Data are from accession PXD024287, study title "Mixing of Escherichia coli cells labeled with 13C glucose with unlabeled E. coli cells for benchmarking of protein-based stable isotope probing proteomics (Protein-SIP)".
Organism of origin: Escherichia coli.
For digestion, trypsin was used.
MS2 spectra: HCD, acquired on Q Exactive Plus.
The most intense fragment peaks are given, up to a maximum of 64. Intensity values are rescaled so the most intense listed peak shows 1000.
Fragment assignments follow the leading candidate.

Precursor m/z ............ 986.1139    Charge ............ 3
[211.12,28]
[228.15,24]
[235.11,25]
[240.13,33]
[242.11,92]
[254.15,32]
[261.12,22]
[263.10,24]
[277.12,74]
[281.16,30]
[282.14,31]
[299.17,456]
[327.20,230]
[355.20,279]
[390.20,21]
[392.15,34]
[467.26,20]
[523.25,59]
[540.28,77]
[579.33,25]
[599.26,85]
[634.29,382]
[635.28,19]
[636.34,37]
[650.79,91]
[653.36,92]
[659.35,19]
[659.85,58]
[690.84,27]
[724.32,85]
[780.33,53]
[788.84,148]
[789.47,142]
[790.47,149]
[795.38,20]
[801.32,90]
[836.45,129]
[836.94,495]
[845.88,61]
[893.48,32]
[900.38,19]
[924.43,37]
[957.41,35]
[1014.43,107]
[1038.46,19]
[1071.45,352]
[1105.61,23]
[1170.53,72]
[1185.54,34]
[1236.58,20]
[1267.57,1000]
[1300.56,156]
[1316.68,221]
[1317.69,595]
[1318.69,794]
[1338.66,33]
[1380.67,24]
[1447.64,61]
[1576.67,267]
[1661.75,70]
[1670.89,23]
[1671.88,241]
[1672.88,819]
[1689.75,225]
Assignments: 599.26 -> y4 | 801.32 -> y6 | 900.38 -> y7 | 957.41 -> y8 | 1014.43 -> y9 | 1071.45 -> y10 | 1170.53 -> y11 | 1267.57 -> y12 | 634.29 -> y12 2+ | 1380.67 -> y13 | 690.84 -> y13 2+ | 228.15 -> b2 | 795.38 -> b7 | 924.43 -> b8 | 1038.46 -> b9 | 1185.54 -> b10 | 1300.56 -> b11 | 650.79 -> b11 2+ | 1447.64 -> b12 | 724.32 -> b12 2+ | 1576.67 -> b13 | 788.84 -> b13 2+ | 1689.75 -> b14 | 211.12 -> b2-NH3 | 780.33 -> b13-NH3 2+ | 1661.75 -> a14 | 254.15 -> internal PVG | 390.20 -> internal FEI | 392.15 -> internal DFE | 467.26 -> internal PVGGGV
Rank 1: ARPYSGYENFDFEIPVGGGVSDC(cam)YTR (prob. 0.99)
Modified residues: carbamidomethylation on C23; Explained intensity: 40%; Backbone bonds with an ion: 16 of 25; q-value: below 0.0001; Source protein: NADH-quinone oxidoreductase subunit C/D (nuoC, Q8XCW9); Species: Escherichia coli
Another precursor seems to contribute: NAIPSGIPDESVPLYLQR, 2+, precursor 985.02. Ions: 299.17 -> b3 | 540.28 -> b6 | 579.33 -> y4 | 653.36 -> b7 | 1316.68 -> y11